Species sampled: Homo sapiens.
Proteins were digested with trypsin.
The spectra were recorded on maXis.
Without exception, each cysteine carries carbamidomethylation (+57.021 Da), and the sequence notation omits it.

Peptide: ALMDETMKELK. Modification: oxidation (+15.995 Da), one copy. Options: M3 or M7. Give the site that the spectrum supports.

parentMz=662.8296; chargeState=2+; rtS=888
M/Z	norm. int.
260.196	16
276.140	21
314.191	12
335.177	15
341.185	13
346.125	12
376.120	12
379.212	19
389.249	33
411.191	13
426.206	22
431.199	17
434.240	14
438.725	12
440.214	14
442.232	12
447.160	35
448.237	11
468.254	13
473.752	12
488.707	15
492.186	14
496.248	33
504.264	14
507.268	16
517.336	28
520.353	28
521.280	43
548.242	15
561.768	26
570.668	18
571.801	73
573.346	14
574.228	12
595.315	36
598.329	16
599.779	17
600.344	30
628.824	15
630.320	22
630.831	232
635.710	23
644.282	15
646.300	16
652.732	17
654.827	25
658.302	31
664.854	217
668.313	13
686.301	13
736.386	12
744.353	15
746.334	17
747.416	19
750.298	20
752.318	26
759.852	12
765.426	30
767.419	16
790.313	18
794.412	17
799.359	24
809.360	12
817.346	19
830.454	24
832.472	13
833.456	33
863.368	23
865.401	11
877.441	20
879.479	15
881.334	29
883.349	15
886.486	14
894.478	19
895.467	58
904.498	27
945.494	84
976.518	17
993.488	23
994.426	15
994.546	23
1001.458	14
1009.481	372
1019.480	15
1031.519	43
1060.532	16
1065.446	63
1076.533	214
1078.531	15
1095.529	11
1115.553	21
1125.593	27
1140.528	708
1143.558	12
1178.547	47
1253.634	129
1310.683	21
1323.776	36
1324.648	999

The evidence from b4 at 431.199, y6 at 765.426 and y8 at 1009.481 fits M7 and not M3. M7 bears the modification, and the peptide is ALMDETM(+15.99)KELK.

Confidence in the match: firm, 99%
Marked peaks:
260.196 y2
346.125 DET internal
376.120 MDE internal
431.199 b4
438.725 y7-H2O 2+
496.248 y8-H2O 2+
517.336 y4
561.768 y9-H2O 2+
630.831 prec-CH4SO 2+
747.416 y6-H2O
765.426 y6
790.313 b7-H2O
877.441 y7-NH3
945.494 y8-CH4SO
1001.458 b9-CH4SO
1009.481 y8
1065.446 b9
1076.533 y9-CH4SO
1140.528 y9
1178.547 b10
1253.634 y10
1324.648 prec